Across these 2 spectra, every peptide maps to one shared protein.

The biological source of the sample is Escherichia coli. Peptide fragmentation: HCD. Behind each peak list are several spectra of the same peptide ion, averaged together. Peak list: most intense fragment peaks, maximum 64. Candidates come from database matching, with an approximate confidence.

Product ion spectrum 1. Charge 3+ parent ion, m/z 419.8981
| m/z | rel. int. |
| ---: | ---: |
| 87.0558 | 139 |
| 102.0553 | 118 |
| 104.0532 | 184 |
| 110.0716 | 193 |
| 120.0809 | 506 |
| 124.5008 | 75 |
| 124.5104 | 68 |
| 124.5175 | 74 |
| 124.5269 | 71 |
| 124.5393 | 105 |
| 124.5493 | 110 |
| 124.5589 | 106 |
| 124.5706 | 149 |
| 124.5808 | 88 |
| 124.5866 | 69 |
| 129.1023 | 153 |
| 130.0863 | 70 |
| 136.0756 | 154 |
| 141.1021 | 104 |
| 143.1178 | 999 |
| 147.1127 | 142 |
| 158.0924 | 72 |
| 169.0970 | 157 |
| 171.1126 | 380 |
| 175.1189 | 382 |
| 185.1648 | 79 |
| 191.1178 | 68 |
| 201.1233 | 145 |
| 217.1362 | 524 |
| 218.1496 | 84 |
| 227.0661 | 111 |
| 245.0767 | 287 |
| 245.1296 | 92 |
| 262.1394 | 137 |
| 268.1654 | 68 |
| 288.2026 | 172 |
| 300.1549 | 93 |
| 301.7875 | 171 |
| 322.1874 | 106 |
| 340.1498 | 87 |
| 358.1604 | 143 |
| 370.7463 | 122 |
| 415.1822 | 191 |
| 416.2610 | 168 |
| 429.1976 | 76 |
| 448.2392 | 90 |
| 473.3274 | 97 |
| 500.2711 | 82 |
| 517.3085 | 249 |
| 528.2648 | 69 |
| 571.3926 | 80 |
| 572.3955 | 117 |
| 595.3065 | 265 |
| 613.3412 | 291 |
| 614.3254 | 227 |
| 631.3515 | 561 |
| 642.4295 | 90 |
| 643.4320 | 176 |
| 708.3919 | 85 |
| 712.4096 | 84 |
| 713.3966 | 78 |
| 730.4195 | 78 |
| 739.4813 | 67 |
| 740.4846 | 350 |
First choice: AVEDLVNTQIR (99%)
Peaks accounted for:
87.0558: imm(N)
102.0553: imm(E)
143.1178: a2
158.0924: y1-NH3
171.1126: b2
175.1189: y1
288.2026: y2
300.1549: b3
340.1498: int. EDL-H2O
358.1604: int. EDL
415.1822: b4
416.2610: y3
500.2711: a5
517.3085: y4
528.2648: b5
613.3412: y5-H2O
614.3254: y5-NH3
631.3515: y5
712.4096: y6-H2O
713.3966: y6-NH3
730.4195: y6

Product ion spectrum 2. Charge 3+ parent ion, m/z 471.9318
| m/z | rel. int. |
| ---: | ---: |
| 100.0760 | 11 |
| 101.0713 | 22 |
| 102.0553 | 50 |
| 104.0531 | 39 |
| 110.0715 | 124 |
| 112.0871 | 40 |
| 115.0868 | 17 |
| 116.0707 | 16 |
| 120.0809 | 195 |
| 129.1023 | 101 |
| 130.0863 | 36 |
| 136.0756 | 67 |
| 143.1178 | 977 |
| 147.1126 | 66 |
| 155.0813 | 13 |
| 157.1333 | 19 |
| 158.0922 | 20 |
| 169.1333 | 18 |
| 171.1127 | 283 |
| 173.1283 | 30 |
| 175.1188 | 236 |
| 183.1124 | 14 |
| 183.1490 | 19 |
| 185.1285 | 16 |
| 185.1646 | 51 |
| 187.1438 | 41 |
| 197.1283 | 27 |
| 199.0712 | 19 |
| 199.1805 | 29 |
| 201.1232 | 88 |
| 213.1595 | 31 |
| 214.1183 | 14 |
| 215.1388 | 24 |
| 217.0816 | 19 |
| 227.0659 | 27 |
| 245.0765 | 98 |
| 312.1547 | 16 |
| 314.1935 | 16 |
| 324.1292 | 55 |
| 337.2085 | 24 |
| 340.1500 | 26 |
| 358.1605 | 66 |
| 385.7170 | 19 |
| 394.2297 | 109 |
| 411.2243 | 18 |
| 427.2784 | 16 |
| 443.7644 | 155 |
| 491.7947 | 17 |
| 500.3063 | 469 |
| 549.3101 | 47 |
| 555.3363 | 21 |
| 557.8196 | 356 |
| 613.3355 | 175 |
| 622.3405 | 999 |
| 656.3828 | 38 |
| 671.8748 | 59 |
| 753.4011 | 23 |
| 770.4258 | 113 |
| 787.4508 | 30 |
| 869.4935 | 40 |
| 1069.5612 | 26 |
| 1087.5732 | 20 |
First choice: AVEDLVNTQIRR (99%)
Peaks accounted for:
101.0713: imm(Q)
102.0553: imm(E)
112.0871: imm(R-NH3)
143.1178: a2
158.0922: y1-NH3
171.1127: b2
175.1188: y1
185.1646: int. LV-CO
213.1595: int. LV
214.1183: int. VN
217.0816: int. ED-CO
227.0659: int. ED-H2O
245.0765: int. ED
314.1935: y2-NH3
337.2085: y5++
340.1500: int. EDL-H2O
358.1605: int. EDL
385.7170: y6-NH3++
394.2297: y6++
427.2784: y3-NH3
443.7644: y7++
491.7947: y8-NH3++
500.3063: y8++
549.3101: y9-NH3++
555.3363: y4-NH3
557.8196: y9++
613.3355: y10-H2O++
622.3405: y10++
656.3828: y5-NH3
671.8748: y11++
770.4258: y6-NH3
787.4508: y6
869.4935: y7-NH3

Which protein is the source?
Alanine--tRNA ligase (alaS, P00957).

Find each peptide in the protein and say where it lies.
AVEDLVNTQIR (611-621), AVEDLVNTQIRR (611-622).

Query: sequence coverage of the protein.
Residues covered: 12; residues in the protein: 876; coverage: 1%.